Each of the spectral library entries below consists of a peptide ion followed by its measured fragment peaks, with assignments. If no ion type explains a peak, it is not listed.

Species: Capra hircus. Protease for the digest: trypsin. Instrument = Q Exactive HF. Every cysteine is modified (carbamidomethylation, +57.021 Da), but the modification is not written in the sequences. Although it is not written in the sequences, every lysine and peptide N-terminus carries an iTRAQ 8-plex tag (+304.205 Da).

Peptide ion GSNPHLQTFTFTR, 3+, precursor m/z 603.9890
mz[110.0713]=51 [Imm-H]
mz[112.0869]=3 [Imm-R-NH3]
mz[158.0927]=5 [y1-NH3]
mz[175.1191]=15 [y1]
mz[207.1243]=20 [internal PH-CO]
mz[221.1288]=7 [internal TF-CO]
mz[223.1567]=3 [internal HL-CO]
mz[235.1191]=13 [internal PH]
mz[242.1494]=3 [internal LQ]
mz[249.1242]=7 [internal TF]
mz[251.1503]=3 [internal HL]
mz[259.1396]=6 [y2-NH3]
mz[276.1681]=3 [y2]
mz[350.1717]=3 [internal TFT]
mz[362.2306]=11 [b1]
mz[390.7004]=6 [b5-NH3++]
mz[399.2127]=14 [b5++]
mz[406.2103]=4 [y3-NH3]
mz[421.2668]=2 [a2]
mz[423.2345]=3 [y3]
mz[431.2523]=8 [b2-H2O]
mz[449.2631]=11 [b2]
mz[455.7532]=4 [b6++]
mz[519.7836]=4 [b7++]
mz[524.2855]=5 [y4]
mz[535.3109]=7 [a3]
mz[545.2947]=7 [b3-H2O]
mz[561.2977]=4 [b8-H2O++]
mz[563.3053]=100 [b3]
mz[660.3563]=12 [b4]
mz[671.3550]=8 [y5]
mz[769.4203]=2 [a5]
mz[772.3981]=16 [y6]
mz[797.4160]=4 [b5]
mz[882.4552]=5 [y7-H2O]
mz[883.4341]=7 [y7-NH3]
mz[900.4581]=28 [y7]
mz[995.5317]=3 [y8-H2O]
mz[1013.5418]=31 [y8]
mz[1150.5970]=7 [y9]
mz[1247.6437]=3 [y10]
Reliability: near certain

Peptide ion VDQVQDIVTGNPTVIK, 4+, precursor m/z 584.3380
mz[101.0710]=42 [Imm-Q]
mz[305.2078]=35 [cleaved tag]
mz[404.2764]=54 [b1]
mz[451.3130]=100 [y1]
mz[519.3043]=53 [b2]
mz[564.3991]=49 [y2]
mz[619.3667]=10 [a3]
mz[647.3622]=82 [b3]
mz[663.4656]=11 [y3]
mz[746.4318]=25 [b4]
mz[861.5746]=13 [y5]
mz[989.5197]=39 [b6]
Reliability: near certain